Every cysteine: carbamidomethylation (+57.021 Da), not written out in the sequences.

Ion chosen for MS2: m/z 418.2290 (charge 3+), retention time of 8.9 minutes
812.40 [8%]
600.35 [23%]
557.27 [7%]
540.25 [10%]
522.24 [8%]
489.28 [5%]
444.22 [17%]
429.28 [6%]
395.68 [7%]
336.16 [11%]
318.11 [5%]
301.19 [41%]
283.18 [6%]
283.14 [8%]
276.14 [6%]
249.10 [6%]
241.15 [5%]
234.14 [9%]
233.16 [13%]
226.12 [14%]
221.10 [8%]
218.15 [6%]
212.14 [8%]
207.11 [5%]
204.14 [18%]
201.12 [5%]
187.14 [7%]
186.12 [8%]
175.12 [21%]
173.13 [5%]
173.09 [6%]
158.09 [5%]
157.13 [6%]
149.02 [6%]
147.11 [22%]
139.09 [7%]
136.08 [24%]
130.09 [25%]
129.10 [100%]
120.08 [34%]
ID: M(ox)KYTIGNKPGK
Confidence in the match: near certain
Chemical formula: C55H93N15O16S
Matched intensity: 57%
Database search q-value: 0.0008
Neutral mass: 1251.665 Da
What each peak is:
mz,ion
129.10,y1-H2O+
130.09,y1-NH3+
136.08,immonium Y
147.11,y1+
186.12,y2-H2O+
204.14,y2+
212.14,b2-CH4SO+
276.14,b2+
283.18,y3-H2O+
301.19,y3+
429.28,y4+
489.28,y9++
522.24,b4-H2O+
540.25,b4+
600.35,y6+

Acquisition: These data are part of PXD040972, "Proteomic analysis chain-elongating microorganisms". Recorded for this sample: organism: Clostridium kluyveri-dominated enrichment culture; material: cell pellet; medium: mineral medium. Proteins were proteolysed with trypsin. Fragmentation: HCD; instrument: Q Exactive.